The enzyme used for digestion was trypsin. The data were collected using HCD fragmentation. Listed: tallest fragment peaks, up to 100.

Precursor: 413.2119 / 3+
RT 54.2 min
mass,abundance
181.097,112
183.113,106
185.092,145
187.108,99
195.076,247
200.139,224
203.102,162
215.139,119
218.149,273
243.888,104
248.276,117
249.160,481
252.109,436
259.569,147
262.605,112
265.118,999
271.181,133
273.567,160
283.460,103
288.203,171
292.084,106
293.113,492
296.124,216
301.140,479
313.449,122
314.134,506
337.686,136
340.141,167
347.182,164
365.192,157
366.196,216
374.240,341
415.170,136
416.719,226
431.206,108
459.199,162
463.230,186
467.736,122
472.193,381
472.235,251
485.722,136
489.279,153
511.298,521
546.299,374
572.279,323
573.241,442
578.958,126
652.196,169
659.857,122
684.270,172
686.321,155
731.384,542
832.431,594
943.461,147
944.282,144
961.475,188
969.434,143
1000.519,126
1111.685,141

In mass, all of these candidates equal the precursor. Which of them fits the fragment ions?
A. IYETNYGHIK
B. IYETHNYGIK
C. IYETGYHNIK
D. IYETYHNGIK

C: IYETGYHNIK.

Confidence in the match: 99%
Peak labels:
249.160 → a2
337.686 → y5++
365.192 → internal HNI
366.196 → y6++
374.240 → y3
415.170 → internal YHN
416.719 → y7++
459.199 → internal TGYH
472.193 → internal GYHN
472.235 → y8-H2O++
511.298 → y4
731.384 → y6
832.431 → y7
943.461 → y8-H2O
961.475 → y8